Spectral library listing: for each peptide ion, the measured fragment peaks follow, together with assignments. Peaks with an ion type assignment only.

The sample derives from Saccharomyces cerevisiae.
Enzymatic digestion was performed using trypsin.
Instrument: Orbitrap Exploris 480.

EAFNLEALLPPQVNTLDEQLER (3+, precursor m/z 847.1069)
120.081	11	imm F
175.121	8	y1
200.140	5	int(NL-CO)
201.087	8	b2
226.118	11	int(PQ)
228.135	9	int(NL)
262.118	7	int(FN)
314.173	8	int(LEA)
323.171	18	int(PPQ)
422.240	16	int(PPQV)
545.304	10	y4
557.271	6	b5-H2O
558.259	6	b5-NH3
575.281	6	b5
674.349	16	y5
721.371	12	y12++
758.344	5	b7-NH3
760.888	15	y13-H2O++
769.895	100	y13++
789.372	24	y6
888.449	7	b8
902.455	17	y7
984.509	6	b9-NH3
1003.504	9	y8
1117.551	22	y9
1216.616	14	y10
1441.728	11	y12
1538.769	7	y13
How sure: firm, 99%

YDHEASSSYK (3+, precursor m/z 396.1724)
102.056	13	imm E
110.072	20	imm H
129.102	50	y1-H2O
130.087	16	y1-NH3
136.076	100	imm Y
147.113	20	y1
253.094	23	int(DH)
310.178	11	y2
382.138	12	int(DHE)
416.157	13	b3
484.240	11	y4
512.227	9	y9++
571.271	8	y5
616.234	6	b5
642.306	7	y6
How sure: firm, 99%